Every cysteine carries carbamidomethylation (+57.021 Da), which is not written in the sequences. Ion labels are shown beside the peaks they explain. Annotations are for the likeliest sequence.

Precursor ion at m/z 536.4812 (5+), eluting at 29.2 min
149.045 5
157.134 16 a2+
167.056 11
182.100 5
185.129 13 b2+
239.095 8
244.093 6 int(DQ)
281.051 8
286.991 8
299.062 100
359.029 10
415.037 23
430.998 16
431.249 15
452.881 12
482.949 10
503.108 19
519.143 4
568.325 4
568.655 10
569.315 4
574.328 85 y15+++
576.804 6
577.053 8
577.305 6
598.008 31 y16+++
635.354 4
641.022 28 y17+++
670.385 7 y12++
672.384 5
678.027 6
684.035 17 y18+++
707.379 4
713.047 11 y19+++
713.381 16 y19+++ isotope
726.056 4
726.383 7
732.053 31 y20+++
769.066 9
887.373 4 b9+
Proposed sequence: LAGDQGSEEAPQRPPASSATLRRQR
Confidence: 90%
Modified residues: none | Monoisotopic mass: 2677.3644 Da | From protein: Protocadherin-12 (PCDH12, Q9NPG4) | Taxon: Homo sapiens | Measured neutral mass: 2677.370 Da | Residues the ladder does not order: L1-A2, G3-Q5, P11-R13, P14-R25

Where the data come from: This one is from Homo sapiens. Digestion of the proteins employed trypsin. Fragmentation method: HCD.